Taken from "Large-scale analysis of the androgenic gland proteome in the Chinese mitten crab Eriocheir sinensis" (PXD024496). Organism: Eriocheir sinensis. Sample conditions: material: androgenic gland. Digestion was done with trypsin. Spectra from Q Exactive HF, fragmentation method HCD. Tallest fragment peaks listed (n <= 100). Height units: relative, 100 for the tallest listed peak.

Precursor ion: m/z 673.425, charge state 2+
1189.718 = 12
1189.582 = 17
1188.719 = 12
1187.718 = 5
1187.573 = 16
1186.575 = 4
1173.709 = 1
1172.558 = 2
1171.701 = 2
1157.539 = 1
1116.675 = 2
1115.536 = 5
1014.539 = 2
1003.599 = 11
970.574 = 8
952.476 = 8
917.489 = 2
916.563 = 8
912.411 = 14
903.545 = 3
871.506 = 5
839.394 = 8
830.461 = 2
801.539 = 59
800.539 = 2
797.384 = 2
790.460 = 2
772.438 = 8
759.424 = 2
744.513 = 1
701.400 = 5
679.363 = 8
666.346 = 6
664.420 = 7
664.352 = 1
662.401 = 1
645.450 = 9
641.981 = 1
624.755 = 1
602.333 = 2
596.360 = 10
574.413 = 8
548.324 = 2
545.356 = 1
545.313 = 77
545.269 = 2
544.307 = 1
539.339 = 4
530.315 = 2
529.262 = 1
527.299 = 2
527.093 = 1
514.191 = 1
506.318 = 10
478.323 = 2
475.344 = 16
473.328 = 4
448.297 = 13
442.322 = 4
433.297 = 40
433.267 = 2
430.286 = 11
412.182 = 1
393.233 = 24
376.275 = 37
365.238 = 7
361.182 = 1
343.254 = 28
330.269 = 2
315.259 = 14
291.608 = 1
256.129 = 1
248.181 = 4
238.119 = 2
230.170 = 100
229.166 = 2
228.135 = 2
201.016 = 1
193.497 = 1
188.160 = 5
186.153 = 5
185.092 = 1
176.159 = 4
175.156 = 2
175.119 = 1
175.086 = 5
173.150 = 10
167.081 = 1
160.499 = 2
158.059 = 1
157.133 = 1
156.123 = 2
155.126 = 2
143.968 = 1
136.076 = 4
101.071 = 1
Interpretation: [TMT6plex]-LSN[Deamidated]GVAVVK[TMT6plex] [99%]
Mods: a TMT 6/10/11-plex tag on the N-terminus, deamidation on N3 and a TMT 6/10/11-plex tag on K9
Elemental formula: C55[13C]8H110N12[15N]2O17
Calculated mass: 1344.8382 Da
Matched intensity: 55%
Cleavages seen: 8 of 8
Order taken from the database: none
Fragment ions: internal GVA (228.135), intact tag (230.170), a1 (315.259), b1 (343.254), y1 (376.275), b2 (430.286), y2 (475.344), b3-H2O (527.299), b3 (545.313), y3 (574.413), b4 (602.333), y4 (645.450), prec-H2O^2+ (664.420), b5 (701.400), y5 (744.513), b6 (772.438), y6 (801.539), b7 (871.506), y7 (916.563), b8 (970.574), y8 (1003.599)